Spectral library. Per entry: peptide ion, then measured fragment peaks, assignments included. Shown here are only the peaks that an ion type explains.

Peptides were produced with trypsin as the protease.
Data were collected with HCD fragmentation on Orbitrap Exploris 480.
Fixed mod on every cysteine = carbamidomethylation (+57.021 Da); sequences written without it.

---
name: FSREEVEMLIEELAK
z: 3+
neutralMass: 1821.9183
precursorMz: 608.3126
productMz: [120.081,129.102,130.087,147.113,200.141,201.124,218.150,235.108,372.179,589.317,649.298,702.404,748.363,815.501,877.403,946.516,1008.439]
I: [100,39,10,18,6,23,7,6,9,13,15,22,8,8,25,8,12]
label: ["F immonium","y1-H2O","y1-NH3","y1","y2-H2O","y2-NH3","y2","b2","internal IEE","y5","b5","y6","b6","y7","b7","y8","b8"]
Est. probability: 0.99

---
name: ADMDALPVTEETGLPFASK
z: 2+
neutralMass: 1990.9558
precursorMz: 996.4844
productMz: [157.134,159.076,169.133,185.128,187.071,197.128,219.080,234.144,247.074,298.176,300.155,305.182,316.166,318.111,362.101,403.200,415.125,427.220,431.196,433.138,476.180,504.175,531.294,549.303,556.262,589.264,617.259,657.311,662.383,688.359,719.408,820.456,949.496,1078.542,1179.588,1278.657,1357.700,1375.711,1488.795]
I: [3,2,9,5,7,5,3,5,10,4,11,6,3,17,9,5,6,3,3,21,5,28,3,56,5,6,9,3,4,8,11,10,7,7,19,5,5,100,6]
label: ["internal AL-CO","a2","internal PV-CO","internal AL","b2","internal PV","internal DM-CO","y2","internal DM","internal PVT","internal DAL","y3","internal PFA","b3","internal DMD","internal PFAS","b4-H2O","internal PVTE","internal MDAL","b4","a5","b5","y5-H2O","y5","internal PVTEE","a6","b6","internal PVTEET","y6","y13²⁺","y7","y8","y9","y10","y11","y12","y13-H2O","y13","y14"]
Est. probability: 0.99

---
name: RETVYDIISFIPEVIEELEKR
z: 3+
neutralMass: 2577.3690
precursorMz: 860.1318
productMz: [120.081,136.076,175.119,183.113,199.108,201.123,207.113,227.103,235.107,279.098,303.213,326.171,382.682,439.220,486.265,495.765,508.292,530.277,539.281,545.340,621.340,621.841,649.333,674.386,697.337,764.357,803.425,877.441,916.507,962.528,990.525,1015.576,1059.547,1077.557,1144.624,1145.626,1196.633,1197.635,1224.630,1225.630,1241.674,1242.675,1309.715,1310.715,1337.706,1338.711,1354.759,1355.750,1588.865,1589.869]
I: [72,7,10,7,8,5,3,18,4,2,9,11,3,9,6,4,3,14,8,4,23,25,4,6,2,41,11,34,15,2,8,12,28,14,7,8,8,9,29,32,96,100,11,12,16,19,5,5,4,6]
label: ["F immonium","Y immonium","y1","internal TV-H2O","internal PE-CO","internal TV","internal SF-CO","internal PE","internal SF","internal YD","y2","internal PEV","b6²⁺","b7²⁺","b4","b8²⁺","y8²⁺","b9-H2O²⁺","b9²⁺","y4","y10²⁺","y10²⁺ M+1","b5","y5","internal PEVIEE","b6","y6","b7","y7","a8","b8","y8","b9-H2O","b9","y9","y9 M+1","a10","a10 M+1","b10","b10 M+1","y10","y10 M+1","a11","a11 M+1","b11","b11 M+1","y11","y11 M+1","y13","y13 M+1"]
Est. probability: 0.99

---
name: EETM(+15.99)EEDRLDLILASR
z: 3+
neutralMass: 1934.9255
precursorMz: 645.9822
productMz: [158.093,175.119,231.098,241.083,245.125,249.090,259.092,262.151,333.188,342.129,446.272,489.166,528.831,559.356,586.345,641.858,650.863,672.439,706.379,715.384,756.901,787.465,788.902,807.427,839.427,900.553,1246.483,1359.563]
I: [6,26,38,20,9,11,18,11,36,21,93,8,26,41,35,8,56,34,24,100,30,20,35,60,35,6,20,12]
label: ["y1-NH3","y1","a2","b2-H2O","y2-NH3","internal TM(+15.99)","b2","y2","y3","b3-H2O","y4","b4-H2O","y9²⁺","y5","y10²⁺","y11-H2O²⁺","y11²⁺","y6","y12-H2O²⁺","y12²⁺","y13-CH4SO²⁺","y7","y13²⁺","y14-CH4SO²⁺","y14²⁺","y8","b10-H2O","b11-H2O"]
Est. probability: 0.99

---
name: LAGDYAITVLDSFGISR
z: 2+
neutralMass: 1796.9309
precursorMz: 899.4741
productMz: [120.081,136.076,157.134,175.119,185.129,350.133,357.175,407.154,591.277,666.356,781.385,894.467,993.535,1094.583,1207.669,1278.698]
I: [47,100,12,49,18,20,12,14,13,50,31,49,20,60,36,21]
label: ["F immonium","Y immonium","a2","y1","b2","internal DYA","b4","internal AGDY","b6","y6","y7","y8","y9","y10","y11","y12"]
Est. probability: 0.99

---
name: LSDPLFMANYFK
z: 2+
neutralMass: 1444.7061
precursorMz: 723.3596
productMz: [120.081,129.102,130.086,136.076,147.113,173.129,183.115,183.149,185.092,201.123,211.144,213.087,233.165,261.160,294.181,298.140,316.151,317.128,326.172,349.149,358.213,413.201,457.244,473.240,565.789,571.286,642.325,773.365,920.433,1033.517,1130.573,1245.594,1332.625]
I: [56,32,16,42,32,34,16,63,11,26,42,17,6,8,17,21,13,6,17,7,13,8,14,6,18,17,34,54,100,32,56,12,12]
label: ["F immonium","y1-H2O","y1-NH3","Y immonium","y1","a2","b2-H2O","internal PL-CO","internal DP-CO","b2","internal PL","internal DP","internal LF-CO","internal LF","y2","b3-H2O","b3","internal MAN","internal DPL","internal ANY","internal PLF","b4","y3","internal DPLF","y9²⁺","y4","y5","y6","y7","y8","y9","y10","y11"]
Est. probability: 0.99